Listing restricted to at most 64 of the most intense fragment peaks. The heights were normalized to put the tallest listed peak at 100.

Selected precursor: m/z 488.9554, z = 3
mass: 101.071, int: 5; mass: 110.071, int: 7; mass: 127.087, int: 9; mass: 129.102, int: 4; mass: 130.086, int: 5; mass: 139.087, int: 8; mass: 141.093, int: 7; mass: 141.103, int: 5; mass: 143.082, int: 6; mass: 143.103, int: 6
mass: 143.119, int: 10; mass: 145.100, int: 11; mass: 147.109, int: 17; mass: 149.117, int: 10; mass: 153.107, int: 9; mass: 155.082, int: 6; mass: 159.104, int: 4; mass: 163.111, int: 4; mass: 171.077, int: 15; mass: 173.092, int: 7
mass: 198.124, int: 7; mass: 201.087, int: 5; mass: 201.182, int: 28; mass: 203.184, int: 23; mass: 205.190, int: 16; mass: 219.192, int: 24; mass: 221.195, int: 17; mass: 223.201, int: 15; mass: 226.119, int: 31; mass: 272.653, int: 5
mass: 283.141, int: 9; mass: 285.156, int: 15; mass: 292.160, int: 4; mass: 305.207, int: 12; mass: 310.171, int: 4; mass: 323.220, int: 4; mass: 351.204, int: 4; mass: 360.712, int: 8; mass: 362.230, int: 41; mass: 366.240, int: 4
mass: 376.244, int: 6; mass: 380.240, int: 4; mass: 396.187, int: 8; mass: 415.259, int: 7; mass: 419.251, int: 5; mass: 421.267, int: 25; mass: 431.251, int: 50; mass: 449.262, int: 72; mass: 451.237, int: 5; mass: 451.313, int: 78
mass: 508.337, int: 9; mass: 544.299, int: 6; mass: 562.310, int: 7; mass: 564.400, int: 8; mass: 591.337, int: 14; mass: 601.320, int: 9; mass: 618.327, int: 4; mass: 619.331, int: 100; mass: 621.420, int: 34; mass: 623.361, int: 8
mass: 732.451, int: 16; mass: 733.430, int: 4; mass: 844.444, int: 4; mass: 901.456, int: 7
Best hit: (itraq8)-GSP(ox)GPQGIK(itraq8) (0.90)
Modifications: an iTRAQ 8-plex tag on the N-terminus, oxidation on P3 and an iTRAQ 8-plex tag on K9; Elemental formula: C50[13C]14H109N17[15N]2O19; Calculated mass: 1463.8558 Da; Precursor mass error: -7.8 ppm; Protein match: Collagen type III alpha 1 chain (A0A8C2PK95)
Identified fragments:
y1+	451.313
y2+	564.400
y3+	621.420
b1+	362.230
b2+	449.262
b3+	562.310
b4+	619.331
b6+	844.444
b7+	901.456
y4-NH3+	732.451
y5-NH3++	415.259
b2-H2O+	431.251
b3-H2O+	544.299
b4-H2O+	601.320
a2+	421.267
a4+	591.337
internal GP-CO	127.087
internal P(ox)G-CO	143.082
internal GP	155.082
internal P(ox)G	171.077
internal SP(ox)-CO	173.092
internal PQ-CO	198.124
internal SP(ox)	201.087
internal PQ	226.119
internal P(ox)GPQ	396.187
imm Q	101.071

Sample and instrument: The sample was prepared from Capra hircus. Sample details: strain: Anhui white goat; material: ovary; itraq mix: prepubertal and pubertal ovaries. Enzymatic digestion was performed using trypsin. MS used: Q Exactive HF.